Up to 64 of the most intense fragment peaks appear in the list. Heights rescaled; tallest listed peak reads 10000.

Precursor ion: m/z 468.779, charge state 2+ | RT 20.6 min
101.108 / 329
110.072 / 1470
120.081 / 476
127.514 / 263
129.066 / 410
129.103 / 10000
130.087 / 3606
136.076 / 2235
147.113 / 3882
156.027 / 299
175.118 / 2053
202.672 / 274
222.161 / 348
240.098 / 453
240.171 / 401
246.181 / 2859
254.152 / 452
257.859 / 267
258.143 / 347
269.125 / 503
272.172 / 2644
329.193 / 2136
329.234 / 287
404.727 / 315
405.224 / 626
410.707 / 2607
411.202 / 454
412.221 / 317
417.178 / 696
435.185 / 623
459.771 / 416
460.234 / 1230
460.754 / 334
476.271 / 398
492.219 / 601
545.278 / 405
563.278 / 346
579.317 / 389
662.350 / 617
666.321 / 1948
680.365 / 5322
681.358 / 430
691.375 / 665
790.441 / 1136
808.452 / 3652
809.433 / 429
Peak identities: 147.113 y1 +K, 246.181 y2 +V, 476.271 y4 +TE, 680.365 y6 +GF, 808.452 y7 +K, 404.727 y7²⁺, 691.375 b6, 790.441 b7 +V, 129.103 y1-H2O, 130.087 y1-NH3, 662.350 y6-H2O, 240.171 b2-NH3, 101.108 a1, 459.771 precursor-H2O²⁺, 435.185 GFTE internal, 120.081 immonium F
Likeliest peptide: KKGFTEVK (99%)
Modified residues: none; Molecular formula: C43H73N11O12; Calculated monoisotopic mass: 935.5440 Da; Explained intensity: 58%; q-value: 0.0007; Protein's organism: Homo sapiens; Neutral mass: 935.543 Da; Stretches of unproven order: G3-F4, T5-E6

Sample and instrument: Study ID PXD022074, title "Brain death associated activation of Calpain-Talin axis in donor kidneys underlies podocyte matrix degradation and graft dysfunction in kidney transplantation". The sample derives from Homo sapiens. Recorded for this sample: run type: fraction series; material: kidney cortex biopsy, pooled; fraction: gel slice 11. The proteins had been digested by trypsin. Instrument | Q Exactive HF.